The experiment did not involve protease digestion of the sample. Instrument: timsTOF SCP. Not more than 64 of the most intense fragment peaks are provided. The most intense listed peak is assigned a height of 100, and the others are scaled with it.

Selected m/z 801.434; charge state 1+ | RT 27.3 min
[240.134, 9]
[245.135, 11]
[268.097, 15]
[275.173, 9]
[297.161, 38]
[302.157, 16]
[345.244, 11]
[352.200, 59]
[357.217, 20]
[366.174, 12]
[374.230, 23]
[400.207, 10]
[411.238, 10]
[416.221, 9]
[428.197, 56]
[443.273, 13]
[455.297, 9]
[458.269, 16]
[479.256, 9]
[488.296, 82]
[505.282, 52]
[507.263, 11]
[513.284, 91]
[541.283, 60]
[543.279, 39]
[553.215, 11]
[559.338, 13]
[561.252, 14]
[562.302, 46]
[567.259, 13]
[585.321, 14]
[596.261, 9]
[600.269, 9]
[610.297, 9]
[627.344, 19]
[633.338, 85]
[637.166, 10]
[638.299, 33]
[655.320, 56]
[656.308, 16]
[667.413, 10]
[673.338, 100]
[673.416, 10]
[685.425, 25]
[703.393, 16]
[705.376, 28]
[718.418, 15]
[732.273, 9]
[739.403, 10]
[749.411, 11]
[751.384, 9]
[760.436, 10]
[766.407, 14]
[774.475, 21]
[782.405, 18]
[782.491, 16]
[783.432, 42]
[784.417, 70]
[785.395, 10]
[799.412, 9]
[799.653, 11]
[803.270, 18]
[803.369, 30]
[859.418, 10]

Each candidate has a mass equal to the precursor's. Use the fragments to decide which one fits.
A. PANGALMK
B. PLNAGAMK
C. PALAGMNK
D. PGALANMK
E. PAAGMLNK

Answer: E
Matched b and y ions: 2 for A, 1 for B, 3 for C, 1 for D and 8 for E.

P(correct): 0.99
Peak identities: {"505.28": "y(4)", "562.30": "y(5)", "633.34": "y(6)", "240.13": "b(3)", "297.16": "b(4)", "428.20": "b(5)", "541.28": "b(6)", "655.32": "b(7)", "638.30": "b(7)-NH3", "400.21": "a(5)", "513.28": "a(6)", "783.43": "precursor-H2O", "784.42": "precursor-NH3", "302.16": "int(GML)"}